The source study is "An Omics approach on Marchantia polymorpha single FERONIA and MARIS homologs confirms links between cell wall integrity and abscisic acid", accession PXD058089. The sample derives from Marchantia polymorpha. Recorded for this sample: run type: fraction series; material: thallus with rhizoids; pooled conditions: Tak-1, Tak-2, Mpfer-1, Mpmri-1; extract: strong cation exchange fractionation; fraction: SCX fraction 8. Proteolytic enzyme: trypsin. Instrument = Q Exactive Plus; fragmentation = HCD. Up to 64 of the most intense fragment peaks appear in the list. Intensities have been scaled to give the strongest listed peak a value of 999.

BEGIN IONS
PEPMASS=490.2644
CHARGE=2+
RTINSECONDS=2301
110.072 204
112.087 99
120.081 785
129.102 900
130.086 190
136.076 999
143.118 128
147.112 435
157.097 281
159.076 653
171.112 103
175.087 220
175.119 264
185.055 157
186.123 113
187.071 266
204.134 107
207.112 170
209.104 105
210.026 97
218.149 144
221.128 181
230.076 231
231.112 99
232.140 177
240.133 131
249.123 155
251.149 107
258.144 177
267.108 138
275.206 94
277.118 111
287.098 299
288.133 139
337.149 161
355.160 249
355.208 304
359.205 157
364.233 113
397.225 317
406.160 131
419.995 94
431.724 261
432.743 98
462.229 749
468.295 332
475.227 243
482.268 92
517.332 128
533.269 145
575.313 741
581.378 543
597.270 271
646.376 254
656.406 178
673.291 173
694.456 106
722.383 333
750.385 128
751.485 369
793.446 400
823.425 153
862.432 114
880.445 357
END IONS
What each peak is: 147.112 (y1) | 204.134 (y2) | 462.229 (y5) | 722.383 (y7) | 823.425 (y8) | 880.445 (y9) | 157.097 (b2) | 258.144 (b3) | 575.313 (b6) | 130.086 (y1-NH3) | 186.123 (y2-H2O) | 862.432 (y9-H2O) | 431.724 (y9-H2O^2+) | 240.133 (b3-H2O) | 129.102 (a2) | 120.081 (F immonium)
Rank 1: VGTFLGSNGK
ID confidence: high, 99%
Competing matches: none
Chemical formula: C43H70N12O14
Calculated monoisotopic mass: 978.5134 Da
Precursor mass error: +0.8 ppm
Bonds covered: 7 of 9
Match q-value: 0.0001
Observed mass: 978.514 Da